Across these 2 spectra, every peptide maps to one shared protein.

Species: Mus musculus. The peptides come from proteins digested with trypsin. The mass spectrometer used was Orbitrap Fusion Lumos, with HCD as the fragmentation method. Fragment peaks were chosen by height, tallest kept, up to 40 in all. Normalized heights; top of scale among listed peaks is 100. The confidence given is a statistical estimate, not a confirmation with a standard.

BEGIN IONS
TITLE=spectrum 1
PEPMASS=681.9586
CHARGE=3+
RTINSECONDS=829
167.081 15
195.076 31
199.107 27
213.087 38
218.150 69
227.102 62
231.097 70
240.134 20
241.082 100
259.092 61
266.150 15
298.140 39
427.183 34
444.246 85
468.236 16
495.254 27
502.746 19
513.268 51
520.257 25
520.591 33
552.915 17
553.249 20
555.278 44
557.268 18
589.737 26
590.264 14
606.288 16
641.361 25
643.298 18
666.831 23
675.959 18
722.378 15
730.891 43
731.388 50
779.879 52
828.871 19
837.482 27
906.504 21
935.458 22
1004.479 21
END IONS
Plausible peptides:
- EEEPEAEKS(ph)PVKS(ph)PEAK - 0.99
Annotated peaks: 218.150 = y2+ +AK, 444.246 = y4+ +PE, 935.458 = y8+, 468.236 = y8++, 828.871 = y14++, 552.915 = y14+++, 259.092 = b2+ +EE, 513.268 = y5-H3PO4+, 641.361 = y6-H3PO4+, 837.482 = y8-H3PO4+, 1004.479 = y9-H3PO4+, 502.746 = y9-H3PO4++, 666.831 = y12-H3PO4++, 779.879 = y14-H3PO4++, 241.082 = b2-H2O+, 231.097 = a2+, 675.959 = prec-H2O+++, 199.107 = internal-EP-CO, 227.102 = internal-EP, 298.140 = internal-PEA, 427.183 = internal-EPEA, 555.278 = internal-PEAEK, 553.249 = y14+++ 13C

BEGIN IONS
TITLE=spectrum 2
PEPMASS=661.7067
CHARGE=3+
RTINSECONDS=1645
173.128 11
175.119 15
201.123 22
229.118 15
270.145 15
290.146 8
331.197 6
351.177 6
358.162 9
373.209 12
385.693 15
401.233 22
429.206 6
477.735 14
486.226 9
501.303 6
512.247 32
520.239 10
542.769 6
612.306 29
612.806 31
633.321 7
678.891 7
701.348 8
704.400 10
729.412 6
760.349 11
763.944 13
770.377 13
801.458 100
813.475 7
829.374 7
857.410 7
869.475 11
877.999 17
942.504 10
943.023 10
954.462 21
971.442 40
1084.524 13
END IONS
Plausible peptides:
- VEEVAVKEEIKVEKPEK - 0.99
Annotated peaks: 373.209 = y3+ +PEK, 501.303 = y4+ +K, 729.412 = y6+ +VE, 678.891 = y11++, 763.944 = y13++ +AV, 813.475 = y14++ +V, 877.999 = y15++ +E, 229.118 = b2+ +VE, 358.162 = b3+ +E, 201.123 = a2+
Looks chimeric with: AASGTKEDPNLVPSISNKR/3 at m/z 662.02, with 175.119 = y1+, 760.349 = b8+, 801.458 = y7+, 971.442 = b10+, 1084.524 = b11+

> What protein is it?
Neurofilament medium polypeptide (Nefm, P08553).

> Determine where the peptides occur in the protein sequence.
EEEPEAEKSPVKSPEAK (494-510), VEEVAVKEEIKVEKPEK (586-602).

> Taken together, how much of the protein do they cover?
34 of 848 residues (4%).